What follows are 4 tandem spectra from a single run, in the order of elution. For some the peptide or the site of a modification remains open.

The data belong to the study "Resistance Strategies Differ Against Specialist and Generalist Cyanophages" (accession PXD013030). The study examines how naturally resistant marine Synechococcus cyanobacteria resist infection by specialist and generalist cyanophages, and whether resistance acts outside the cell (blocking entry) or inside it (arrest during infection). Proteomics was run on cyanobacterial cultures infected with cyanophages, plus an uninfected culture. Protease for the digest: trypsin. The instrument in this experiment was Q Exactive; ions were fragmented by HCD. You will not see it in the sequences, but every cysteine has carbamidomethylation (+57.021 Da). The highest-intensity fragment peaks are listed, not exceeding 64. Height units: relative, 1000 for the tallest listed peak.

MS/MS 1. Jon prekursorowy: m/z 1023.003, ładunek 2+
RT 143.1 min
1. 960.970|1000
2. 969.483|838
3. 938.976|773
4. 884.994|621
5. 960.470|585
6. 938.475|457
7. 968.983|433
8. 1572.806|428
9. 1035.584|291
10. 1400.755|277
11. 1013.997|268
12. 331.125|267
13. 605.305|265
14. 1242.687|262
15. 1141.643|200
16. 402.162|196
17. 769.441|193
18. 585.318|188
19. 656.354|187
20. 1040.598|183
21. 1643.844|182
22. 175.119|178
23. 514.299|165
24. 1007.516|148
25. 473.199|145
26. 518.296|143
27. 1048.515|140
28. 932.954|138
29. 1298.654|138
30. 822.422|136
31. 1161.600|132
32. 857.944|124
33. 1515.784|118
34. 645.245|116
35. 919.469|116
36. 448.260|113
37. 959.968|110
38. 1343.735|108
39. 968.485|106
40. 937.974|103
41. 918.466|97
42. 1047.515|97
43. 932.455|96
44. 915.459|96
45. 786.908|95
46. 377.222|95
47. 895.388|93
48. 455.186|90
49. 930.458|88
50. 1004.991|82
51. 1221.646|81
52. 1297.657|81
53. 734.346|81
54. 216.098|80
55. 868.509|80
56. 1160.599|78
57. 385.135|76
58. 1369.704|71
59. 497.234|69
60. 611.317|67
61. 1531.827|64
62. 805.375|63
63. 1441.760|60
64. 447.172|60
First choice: TNDAAGDGTTTATVLAHAMVK
Reliability: 99%
Next best: none
Annotated peaks: 377.222 y3, 448.260 y4, 585.318 y5, 656.354 y6, 769.441 y7, 868.509 y8, 1040.598 y10, 1141.643 y11, 1242.687 y12, 1343.735 y13, 1400.755 y14, 1515.784 y15, 1572.806 y16, 786.908 y16^2, 1643.844 y17, 822.422 y17^2, 857.944 y18^2, 915.459 y19^2, 216.098 b2, 331.125 b3, 402.162 b4, 473.199 b5, 645.245 b7, 385.135 b4-NH3, 455.186 b5-H2O, 1013.997 parent-H2O^2

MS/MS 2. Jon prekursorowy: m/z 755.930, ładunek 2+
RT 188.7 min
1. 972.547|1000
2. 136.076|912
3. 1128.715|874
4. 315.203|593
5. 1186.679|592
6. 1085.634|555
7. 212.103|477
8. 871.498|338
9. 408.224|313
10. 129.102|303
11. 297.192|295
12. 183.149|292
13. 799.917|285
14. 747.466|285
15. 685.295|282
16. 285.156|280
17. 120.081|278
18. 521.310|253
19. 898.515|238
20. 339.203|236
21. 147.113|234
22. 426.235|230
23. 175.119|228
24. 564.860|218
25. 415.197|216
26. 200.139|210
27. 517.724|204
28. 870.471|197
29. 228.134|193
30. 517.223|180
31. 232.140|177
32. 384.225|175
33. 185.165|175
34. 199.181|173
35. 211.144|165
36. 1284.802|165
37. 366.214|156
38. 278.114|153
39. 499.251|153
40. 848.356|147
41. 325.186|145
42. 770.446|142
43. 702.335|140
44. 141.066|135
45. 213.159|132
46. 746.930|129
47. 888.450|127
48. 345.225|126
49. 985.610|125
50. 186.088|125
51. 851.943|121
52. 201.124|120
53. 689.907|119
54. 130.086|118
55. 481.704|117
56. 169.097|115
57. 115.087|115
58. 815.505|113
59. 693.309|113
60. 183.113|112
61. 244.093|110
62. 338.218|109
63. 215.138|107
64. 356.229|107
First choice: GGPLTITDANLLLGR
Reliability: 95%
Next best: none
Annotated peaks: 175.119 y1, 232.140 y2, 345.225 y3, 871.498 y8, 972.547 y9, 1085.634 y10, 1186.679 y11, 212.103 b3, 325.186 b4, 426.235 b5, 689.907 y13-H2O^2, 408.224 b5-H2O, 521.310 b6-H2O, 297.192 a4, 746.930 parent-H2O^2

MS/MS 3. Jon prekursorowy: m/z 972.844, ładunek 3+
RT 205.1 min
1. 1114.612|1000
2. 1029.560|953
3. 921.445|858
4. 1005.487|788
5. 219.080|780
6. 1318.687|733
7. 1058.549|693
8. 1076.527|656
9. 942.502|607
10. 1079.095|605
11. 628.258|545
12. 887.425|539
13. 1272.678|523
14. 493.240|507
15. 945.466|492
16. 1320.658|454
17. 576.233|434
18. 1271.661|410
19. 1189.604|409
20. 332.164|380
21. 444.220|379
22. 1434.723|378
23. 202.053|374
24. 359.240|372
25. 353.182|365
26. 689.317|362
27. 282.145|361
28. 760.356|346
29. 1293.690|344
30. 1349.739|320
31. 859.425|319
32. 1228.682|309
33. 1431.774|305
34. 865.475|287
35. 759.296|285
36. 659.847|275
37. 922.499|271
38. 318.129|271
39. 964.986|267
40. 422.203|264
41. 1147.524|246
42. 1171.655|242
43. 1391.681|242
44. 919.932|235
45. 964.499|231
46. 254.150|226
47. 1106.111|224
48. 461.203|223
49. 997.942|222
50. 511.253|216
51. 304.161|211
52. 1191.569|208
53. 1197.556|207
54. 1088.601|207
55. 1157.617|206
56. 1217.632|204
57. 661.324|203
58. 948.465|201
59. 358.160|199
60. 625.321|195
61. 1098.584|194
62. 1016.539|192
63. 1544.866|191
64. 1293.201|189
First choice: AM[Oxidation]LEDIAVLTNGQLITEDAGLKLENTK
Reliability: 99%
Next best: none
Annotated peaks: 1088.601 y10, 1217.632 y11, 1318.687 y12, 659.847 y12^2, 1431.774 y13, 1544.866 y14, 865.475 y16^2, 922.499 y17^2, 1029.560 y19^2, 1079.095 y20^2, 1114.612 y21^2, 1228.682 y23^2, 1293.201 y24^2, 1349.739 y25^2, 219.080 b2, 332.164 b3, 461.203 b4, 576.233 b5, 689.317 b6, 760.356 b7, 859.425 b8, 964.499 y18-NH3^2, 1106.111 y21-NH3^2, 625.321 b6-CH4SO, 661.324 a6, 358.160 internal LED

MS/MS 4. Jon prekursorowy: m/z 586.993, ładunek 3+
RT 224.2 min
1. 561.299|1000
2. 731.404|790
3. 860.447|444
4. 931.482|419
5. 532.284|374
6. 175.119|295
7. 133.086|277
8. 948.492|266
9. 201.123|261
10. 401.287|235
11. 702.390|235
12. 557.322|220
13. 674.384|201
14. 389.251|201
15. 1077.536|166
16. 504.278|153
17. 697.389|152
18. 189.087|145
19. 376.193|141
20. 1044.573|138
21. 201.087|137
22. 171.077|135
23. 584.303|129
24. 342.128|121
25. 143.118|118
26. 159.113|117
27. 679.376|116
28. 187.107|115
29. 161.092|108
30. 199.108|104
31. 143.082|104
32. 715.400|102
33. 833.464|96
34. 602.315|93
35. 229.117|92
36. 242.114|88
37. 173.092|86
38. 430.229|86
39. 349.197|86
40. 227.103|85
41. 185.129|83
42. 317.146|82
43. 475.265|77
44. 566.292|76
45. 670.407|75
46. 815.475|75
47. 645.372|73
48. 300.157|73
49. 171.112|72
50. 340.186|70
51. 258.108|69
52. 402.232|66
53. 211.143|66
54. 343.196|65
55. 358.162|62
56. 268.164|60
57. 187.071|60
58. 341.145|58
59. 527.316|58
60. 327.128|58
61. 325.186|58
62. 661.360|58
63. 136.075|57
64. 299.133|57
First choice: STAGIATLLAEGLGDTIR
Reliability: 65%
Next best: STAGIATLLAEGLGDTLR (prob. 35%)
Annotated peaks for the first candidate: 175.119 y1, 389.251 y3, 504.278 y4, 561.299 y5, 674.384 y6, 731.404 y7, 860.447 y8, 931.482 y9, 1044.573 y10, 189.087 b2, 317.146 b4, 430.229 b5, 602.315 b7, 715.400 b8, 171.077 b2-H2O, 242.114 b3-H2O, 299.133 b4-H2O, 584.303 b7-H2O, 697.389 b8-H2O, 161.092 a2, 402.232 a5, 143.118 internal GI-CO, 171.112 internal GI, 173.092 internal TA, 185.129 internal IA, 187.071 internal EG, 201.087 internal AE, 258.108 internal AEG, 300.157 internal EGL, 343.196 internal TAGI